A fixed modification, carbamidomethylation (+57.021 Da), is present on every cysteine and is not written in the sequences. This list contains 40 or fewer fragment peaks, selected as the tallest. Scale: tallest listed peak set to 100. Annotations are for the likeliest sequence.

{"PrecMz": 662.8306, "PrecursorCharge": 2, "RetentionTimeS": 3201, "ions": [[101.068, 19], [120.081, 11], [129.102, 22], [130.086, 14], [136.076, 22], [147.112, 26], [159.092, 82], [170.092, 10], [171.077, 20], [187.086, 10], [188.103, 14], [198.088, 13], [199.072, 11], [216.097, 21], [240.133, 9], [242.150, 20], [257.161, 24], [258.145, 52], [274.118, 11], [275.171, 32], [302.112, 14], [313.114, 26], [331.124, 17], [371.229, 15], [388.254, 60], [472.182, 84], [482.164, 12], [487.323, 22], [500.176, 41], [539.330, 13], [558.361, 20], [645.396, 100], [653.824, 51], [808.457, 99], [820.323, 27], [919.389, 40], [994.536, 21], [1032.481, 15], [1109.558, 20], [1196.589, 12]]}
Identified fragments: 147.112 = y1, 275.171 = y2, 388.254 = y3, 487.323 = y4, 558.361 = y5, 645.396 = y6, 808.457 = y7, 994.536 = y8, 1109.558 = y9, 1196.589 = y10, 216.097 = b2, 331.124 = b3, 129.102 = y1-H2O, 130.086 = y1-NH3, 257.161 = y2-H2O, 258.145 = y2-NH3, 371.229 = y3-NH3, 198.088 = b2-H2O, 199.072 = b2-NH3, 313.114 = b3-H2O, 500.176 = b4-NH3, 820.323 = b7-H2O, 919.389 = b8-H2O, 1032.481 = b9-H2O, 188.103 = a2, 653.824 = precursor-H2O++, 242.150 = int. LQ, 274.118 = int. DW-CO, 302.112 = int. DW, 136.076 = immonium Y, 159.092 = immonium W
Possible peptides:
1) QSDWYSAVLQK	high
Modified residues: none
Precursor error: +0.6 ppm
Matched intensity: 84%
Bonds covered: 10 of 10
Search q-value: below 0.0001
Protein match: Glutaminase A (SMACR_02525, A0A8S8ZQD4)
Residues: 733-743
Taxon: Sordaria macrospora
Termini: one end was not made by the enzyme
Order taken from the database: none

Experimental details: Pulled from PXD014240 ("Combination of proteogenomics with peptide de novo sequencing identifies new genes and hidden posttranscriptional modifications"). Taxonomy: Sordaria macrospora. The sample: strain: R19027 (wild type); genotype: wild type; genome: PRJNA391581; material: mycelium; time: 7 days; medium: BMM liquid medium; method: trypsin digestion, pH 8. The digestion used trypsin.